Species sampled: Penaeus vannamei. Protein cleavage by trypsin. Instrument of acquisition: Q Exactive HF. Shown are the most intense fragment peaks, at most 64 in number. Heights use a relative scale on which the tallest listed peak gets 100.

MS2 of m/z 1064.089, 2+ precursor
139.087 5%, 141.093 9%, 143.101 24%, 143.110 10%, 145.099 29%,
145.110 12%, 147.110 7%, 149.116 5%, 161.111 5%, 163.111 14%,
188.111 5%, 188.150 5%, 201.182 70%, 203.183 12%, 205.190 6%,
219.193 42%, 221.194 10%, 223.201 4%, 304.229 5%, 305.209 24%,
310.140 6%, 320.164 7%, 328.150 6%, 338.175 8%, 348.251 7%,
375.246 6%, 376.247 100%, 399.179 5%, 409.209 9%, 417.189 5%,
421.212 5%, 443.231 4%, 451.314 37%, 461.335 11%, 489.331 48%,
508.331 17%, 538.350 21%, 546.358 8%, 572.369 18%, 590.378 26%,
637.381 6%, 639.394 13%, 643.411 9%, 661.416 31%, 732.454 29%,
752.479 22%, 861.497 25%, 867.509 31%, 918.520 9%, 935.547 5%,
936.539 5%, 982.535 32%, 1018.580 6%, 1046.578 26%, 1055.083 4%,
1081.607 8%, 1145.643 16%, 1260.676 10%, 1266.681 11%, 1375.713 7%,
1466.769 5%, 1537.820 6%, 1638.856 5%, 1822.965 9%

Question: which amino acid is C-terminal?
K, lysine.

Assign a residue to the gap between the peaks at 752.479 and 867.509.
The spacing of 115.030 matches aspartate (D), whose residue mass is 115.027.

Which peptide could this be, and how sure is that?
[iTRAQ8plex]-ALTAAEGQVN[Deamidated]DLTSK[iTRAQ8plex] - high, 99%

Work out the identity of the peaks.
348.251 a(1), 376.247 b(1), 451.314 y(1), 461.335 a(2), 489.331 b(2), 538.350 y(2), 572.369 b(3)-H2O, 590.378 b(3), 639.394 y(3), 643.411 b(4)-H2O, 661.416 b(4), 732.454 b(5), 752.479 y(4), 861.497 b(6), 867.509 y(5), 918.520 b(7), 982.535 y(6), 1018.580 a(8), 1046.578 b(8), 1055.083 prec-H2O^2+, 1081.607 y(7), 1145.643 b(9), 1260.676 b(10), 1266.681 y(9), 1375.713 b(11), 1466.769 y(11), 1537.820 y(12), 1638.856 y(13)

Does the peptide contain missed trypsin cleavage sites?
No.

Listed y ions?
y1, y2, y3, y4, y5, y6, y7, y9, y11, y12 and y13.

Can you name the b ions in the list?
b1, b2, b3, b4, b5, b6, b7, b8, b9, b10 and b11.

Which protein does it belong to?
Lamin Dm0 (C7M84_010973, A0A3R7Q7T6), residues 18 to 32.